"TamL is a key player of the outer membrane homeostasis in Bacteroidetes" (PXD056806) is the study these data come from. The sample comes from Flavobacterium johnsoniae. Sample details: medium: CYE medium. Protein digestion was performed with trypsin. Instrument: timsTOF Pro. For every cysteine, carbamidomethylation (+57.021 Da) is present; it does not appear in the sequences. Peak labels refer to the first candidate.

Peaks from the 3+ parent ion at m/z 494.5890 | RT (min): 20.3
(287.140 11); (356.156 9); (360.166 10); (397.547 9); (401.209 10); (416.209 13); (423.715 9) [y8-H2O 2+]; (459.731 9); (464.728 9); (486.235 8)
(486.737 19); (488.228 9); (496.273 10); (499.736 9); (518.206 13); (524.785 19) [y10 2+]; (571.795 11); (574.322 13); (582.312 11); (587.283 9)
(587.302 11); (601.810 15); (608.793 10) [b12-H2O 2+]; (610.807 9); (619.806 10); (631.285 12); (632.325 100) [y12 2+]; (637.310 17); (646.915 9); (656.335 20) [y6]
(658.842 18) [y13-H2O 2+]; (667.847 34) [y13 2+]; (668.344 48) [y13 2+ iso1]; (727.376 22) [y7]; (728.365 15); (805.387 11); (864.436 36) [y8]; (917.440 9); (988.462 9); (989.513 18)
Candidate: FATNALHAGHDVTK
Probability correct: 0.90
Elemental formula: C65H100N20O20
Precursor mass error: +2.0 ppm
Share of listed intensity explained: 48%
Cleavages seen: 6 of 13
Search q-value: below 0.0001
Neutral mass: 1480.745 Da